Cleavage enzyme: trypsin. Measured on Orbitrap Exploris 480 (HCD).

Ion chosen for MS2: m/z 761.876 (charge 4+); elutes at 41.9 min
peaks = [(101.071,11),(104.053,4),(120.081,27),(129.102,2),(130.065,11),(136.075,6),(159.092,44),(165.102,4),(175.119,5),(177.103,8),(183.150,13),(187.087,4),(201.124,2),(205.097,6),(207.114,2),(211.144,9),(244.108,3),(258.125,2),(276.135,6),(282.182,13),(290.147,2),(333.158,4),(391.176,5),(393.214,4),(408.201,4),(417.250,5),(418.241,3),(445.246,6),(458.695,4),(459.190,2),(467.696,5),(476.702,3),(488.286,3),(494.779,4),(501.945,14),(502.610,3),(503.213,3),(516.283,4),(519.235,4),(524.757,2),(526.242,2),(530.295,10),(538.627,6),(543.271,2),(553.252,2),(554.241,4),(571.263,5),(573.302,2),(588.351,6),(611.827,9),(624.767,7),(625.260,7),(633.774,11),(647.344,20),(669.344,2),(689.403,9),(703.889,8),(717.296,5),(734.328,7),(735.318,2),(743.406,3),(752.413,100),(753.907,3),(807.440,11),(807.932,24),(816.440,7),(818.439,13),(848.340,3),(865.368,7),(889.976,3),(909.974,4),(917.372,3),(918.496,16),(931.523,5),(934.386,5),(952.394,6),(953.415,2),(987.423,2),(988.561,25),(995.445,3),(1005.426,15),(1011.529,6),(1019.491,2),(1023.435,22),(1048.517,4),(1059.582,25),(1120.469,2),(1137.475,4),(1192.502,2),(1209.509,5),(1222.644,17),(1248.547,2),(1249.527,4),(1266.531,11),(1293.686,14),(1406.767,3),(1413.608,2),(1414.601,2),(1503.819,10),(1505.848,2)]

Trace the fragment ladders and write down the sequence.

The precursor has m/z 761.876 and charge 4+, which gives a neutral mass of 3043.475 Da.

Reading from the C-terminal end, the y series starts at water plus a proton (19.018):
y1 175.119: +156.101 = R
y2 290.147: +115.028 = D
y3 418.241: +128.094 = K
y5 588.351: +170.110 = a mass that would fit A + V, or G + L/I
y6 689.403: +101.052 = T
y7 818.439: +129.036 = E
y8 931.523: +113.084 = L/I
y(n) 1059.582: +128.059 = a mass that would fit Q, or A + G
y(n) 1222.644: +163.062 = Y
y(n) 1293.686: +71.042 = A
y(n) 1406.767: +113.081 = L/I
y(n) 1503.819: +97.052 = P
The last y ion falls 1540.66 short of MH+, which corresponds to a gap (residues unknown)

Reading the b ions from the N-terminus, with a proton (1.007) as the start:
b(n) 408.201: +407.194 = a gap (residues unknown)
b(n) 571.263: +163.062 = Y
b(n) 734.328: +163.065 = Y
b(n) 865.368: +131.040 = M
b(n) 952.394: +87.026 = S
b(n) 1023.435: +71.041 = A
b(n) 1209.509: +186.074 = W
b(n) 1266.531: +57.022 = G
b(n) 1413.608: +147.077 = F

The complement of y 1503.819 lies 128.06 from b 1413.608: Q

Sequence with mass gaps: <407.194>YYMSAWGFQPLAY<128.059>LET<170.110>KDR. I and L are not distinguished.

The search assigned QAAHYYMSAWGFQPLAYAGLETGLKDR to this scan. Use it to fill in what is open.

Gap 407.194 -> QAAH (407.192)
Gap 128.059 -> AG (128.059)
Gap 170.110 -> GL (170.106)
Calculated mass 3043.465 Da; observed 3043.475 Da.

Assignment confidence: 99%
What each peak is: 175.12: y1+; 290.15: y2+; 418.24: y3+; 588.35: y5+; 689.40: y6+; 818.44: y7+; 931.52: y8+; 494.78: y9++; 1059.58: y10+; 530.30: y10++; 1222.64: y11+; 611.83: y11++; 1293.69: y12+; 647.34: y12++; 1406.77: y13+; 703.89: y13++; 1503.82: y14+; 752.41: y14++; 501.95: y14+++; 816.44: y15++; 889.98: y16++; 918.50: y17++; 1011.53: y18++; 408.20: b4+; 571.26: b5+; 734.33: b6+; 865.37: b7+; 952.39: b8+; 476.70: b8++; 1023.44: b9+; 1209.51: b10+; 1266.53: b11+; 633.77: b11++; 1413.61: b12+; 743.41: y14-H2O++; 807.44: y15-H2O++; 807.93: y15-NH3++; 909.97: y17-NH3++; 391.18: b4-NH3+; 553.25: b5-H2O+; 554.24: b5-NH3+; 717.30: b6-NH3+; 848.34: b7-NH3+; 934.39: b8-H2O+; 467.70: b8-H2O++; 1005.43: b9-H2O+; 503.21: b9-H2O++; 624.77: b11-H2O++; 625.26: b11-NH3++; 101.07: a1+; 543.27: a5+; 995.45: a9+; 177.10: internal GF-CO; 183.15: internal PL-CO; 205.10: internal GF; 211.14: internal PL; 244.11: internal WG; 258.13: internal AW; 276.14: internal FQ; 282.18: internal PLA; 333.16: internal GFQ; 445.25: internal PLAY; 516.28: internal PLAYA; 519.24: internal WGFQ; 573.30: internal PLAYAG; 104.05: imm. M; 120.08: imm. F; 136.08: imm. Y; 159.09: imm. W; 1414.60: b12+ isotope